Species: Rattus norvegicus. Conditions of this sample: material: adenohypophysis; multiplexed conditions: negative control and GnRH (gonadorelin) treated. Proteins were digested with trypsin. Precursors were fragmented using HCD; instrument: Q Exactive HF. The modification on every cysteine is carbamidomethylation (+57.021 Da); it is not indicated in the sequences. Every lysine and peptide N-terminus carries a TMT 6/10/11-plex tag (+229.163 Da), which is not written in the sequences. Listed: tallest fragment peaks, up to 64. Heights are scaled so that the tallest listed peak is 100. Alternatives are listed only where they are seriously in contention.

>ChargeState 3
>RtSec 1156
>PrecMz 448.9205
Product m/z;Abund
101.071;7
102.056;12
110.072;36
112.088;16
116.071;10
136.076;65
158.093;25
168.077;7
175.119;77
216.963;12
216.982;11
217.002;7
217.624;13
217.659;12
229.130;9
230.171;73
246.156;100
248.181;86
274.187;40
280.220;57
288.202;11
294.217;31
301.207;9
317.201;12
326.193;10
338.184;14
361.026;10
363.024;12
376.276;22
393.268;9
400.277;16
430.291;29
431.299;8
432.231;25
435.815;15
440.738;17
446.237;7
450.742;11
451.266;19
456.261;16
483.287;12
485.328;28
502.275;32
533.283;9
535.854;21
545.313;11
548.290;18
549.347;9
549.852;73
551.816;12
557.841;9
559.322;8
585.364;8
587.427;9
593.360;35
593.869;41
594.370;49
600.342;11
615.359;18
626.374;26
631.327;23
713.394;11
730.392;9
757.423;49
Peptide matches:
  GSQEVLGQAAR | probable
Formula: C53[13C]4H98N17[15N]O19
Error: +2.7 ppm
Share of listed intensity explained: 24%
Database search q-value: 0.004
Protein: Protein RFT1 homolog (Rft1, D4A6W4)
Neutral mass: 1343.740 Da
Residues whose order the peaks leave open: G1-E4, L6-A9
Fragment matches: 101.071 = Imm-Q, 102.056 = Imm-E, 112.088 = Imm-R-NH3, 158.093 = y1-NH3, 175.119 = y1, 229.130 = y2-NH3, 230.171 = cleaved tag, 246.156 = y2, 615.359 = y6, 631.327 = b4, 730.392 = b5